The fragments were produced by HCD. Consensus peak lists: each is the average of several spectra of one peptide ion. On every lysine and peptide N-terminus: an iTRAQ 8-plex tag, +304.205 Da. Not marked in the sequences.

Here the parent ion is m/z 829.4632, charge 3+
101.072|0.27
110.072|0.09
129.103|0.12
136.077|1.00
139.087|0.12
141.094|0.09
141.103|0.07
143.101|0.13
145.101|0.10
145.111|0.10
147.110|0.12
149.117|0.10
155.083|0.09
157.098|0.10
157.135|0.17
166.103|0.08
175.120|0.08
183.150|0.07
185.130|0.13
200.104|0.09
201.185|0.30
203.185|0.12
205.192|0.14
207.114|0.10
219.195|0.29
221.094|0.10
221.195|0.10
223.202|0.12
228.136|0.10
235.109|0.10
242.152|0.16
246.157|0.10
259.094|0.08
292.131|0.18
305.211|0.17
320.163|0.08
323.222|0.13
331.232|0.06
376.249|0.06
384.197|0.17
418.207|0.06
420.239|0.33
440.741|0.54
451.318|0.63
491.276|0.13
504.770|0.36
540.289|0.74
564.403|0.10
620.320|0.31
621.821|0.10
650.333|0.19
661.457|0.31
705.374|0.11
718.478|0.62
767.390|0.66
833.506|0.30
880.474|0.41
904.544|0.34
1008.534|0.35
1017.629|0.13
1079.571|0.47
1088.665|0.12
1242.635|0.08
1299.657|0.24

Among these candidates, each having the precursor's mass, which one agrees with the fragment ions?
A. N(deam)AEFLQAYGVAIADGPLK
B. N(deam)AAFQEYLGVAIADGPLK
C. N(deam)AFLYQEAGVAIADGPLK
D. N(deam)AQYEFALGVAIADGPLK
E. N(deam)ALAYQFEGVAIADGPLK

Option A.

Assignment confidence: firm
Fragment ions:
- 451.318: y_1
- 564.403: y_2
- 661.457: y_3
- 331.232: y_3^2
- 718.478: y_4
- 833.506: y_5
- 904.544: y_6
- 1017.629: y_7
- 1088.665: y_8
- 420.239: b_1
- 491.276: b_2
- 620.320: b_3
- 767.390: b_4
- 880.474: b_5
- 1008.534: b_6
- 1079.571: b_7
- 1242.635: b_8
- 1299.657: b_9
- 129.103: GV-CO internal
- 155.083: GP internal
- 157.098: GV internal
- 157.135: AI-CO internal
- 185.130: AI internal
- 200.104: QA internal
- 207.114: AY-CO internal
- 221.094: YG internal
- 228.136: GVA internal
- 235.109: AY internal
- 242.152: LQ internal
- 292.131: AYG internal
- 320.163: YGV internal
- 101.072: imm Q
- 136.077: imm Y
- 305.211: cleaved tag